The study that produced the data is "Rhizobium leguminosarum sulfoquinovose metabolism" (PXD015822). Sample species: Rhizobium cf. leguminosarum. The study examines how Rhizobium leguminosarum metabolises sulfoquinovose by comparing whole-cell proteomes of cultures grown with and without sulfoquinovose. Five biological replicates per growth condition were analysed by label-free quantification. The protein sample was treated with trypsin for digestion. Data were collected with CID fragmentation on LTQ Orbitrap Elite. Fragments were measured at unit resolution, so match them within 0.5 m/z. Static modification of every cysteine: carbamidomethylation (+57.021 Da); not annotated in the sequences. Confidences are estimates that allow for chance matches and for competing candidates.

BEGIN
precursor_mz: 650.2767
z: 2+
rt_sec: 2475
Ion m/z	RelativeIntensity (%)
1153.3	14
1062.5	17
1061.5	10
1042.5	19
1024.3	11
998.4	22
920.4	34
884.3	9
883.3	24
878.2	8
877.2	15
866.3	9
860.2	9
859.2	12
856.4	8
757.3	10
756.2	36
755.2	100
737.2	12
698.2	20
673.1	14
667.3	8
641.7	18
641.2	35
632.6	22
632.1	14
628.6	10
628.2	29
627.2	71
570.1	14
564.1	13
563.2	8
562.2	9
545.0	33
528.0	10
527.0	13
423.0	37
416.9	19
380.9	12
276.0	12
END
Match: GDEDQGAGFFEK
Confidence in the match: very strong
Formula: C56H78N14O22
Calculated monoisotopic mass: 1298.5415 Da
Explained intensity: 73%
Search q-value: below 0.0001
Order not fixed by the main ion series: G1-D2
Matched peaks: y2 = 276.0, b4 = 416.9, y3 = 423.0, b5-H2O = 527.0, b5 = 545.0, y10++ = 564.1, y4 = 570.1, y5 = 627.2, y5 13C = 628.2, prec-H2O++ = 641.2, b7 = 673.1, y6 = 698.2, y7-H2O = 737.2, y7 = 755.2, y7 13C = 756.2, b9-H2O = 859.2, y8-NH3 = 866.3, b9 = 877.2, b9 13C = 878.2, y8 = 883.3, y8 13C = 884.3, y9 = 998.4, b10 = 1024.3, b11 = 1153.3